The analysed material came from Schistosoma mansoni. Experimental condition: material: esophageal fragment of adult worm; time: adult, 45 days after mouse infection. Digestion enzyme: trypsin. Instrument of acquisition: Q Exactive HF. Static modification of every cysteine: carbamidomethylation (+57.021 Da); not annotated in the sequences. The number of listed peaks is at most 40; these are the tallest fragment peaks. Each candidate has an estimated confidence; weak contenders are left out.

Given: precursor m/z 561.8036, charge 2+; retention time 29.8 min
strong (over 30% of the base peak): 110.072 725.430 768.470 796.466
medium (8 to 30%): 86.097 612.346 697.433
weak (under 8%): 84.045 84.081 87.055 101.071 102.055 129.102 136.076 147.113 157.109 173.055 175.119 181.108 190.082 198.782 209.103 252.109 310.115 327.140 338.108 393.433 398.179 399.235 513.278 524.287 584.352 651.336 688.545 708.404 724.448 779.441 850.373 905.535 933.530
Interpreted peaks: b7+ 796.47, H immonium 110.07, a7+ 768.47, b6+ 725.43, b5+ 612.35, L/I immonium 86.10, a6+ 697.43, y3+ 327.14, a5+ 584.35, b4+ 513.28, b6-NH3+ 708.40, b7-NH3+ 779.44, internal HN 252.11, y3-NH3+ 310.12, internal AH 209.10, internal AH-CO 181.11, b8+ 933.53, y2-NH3+ 173.06, a8+ 905.54, y4+ 398.18, y2+ 190.08, N immonium 87.06, E-H2O immonium 84.05, b3+ 399.24, b9++ 524.29, E immonium 102.06
Proposed peptide: RIENVLAHNG
ID confidence: firm, 99%
Monoisotopic mass: 1121.5942 Da
Error: -1.3 ppm
Intensity explained: 91%
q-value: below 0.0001
Neutral mass: 1121.593 Da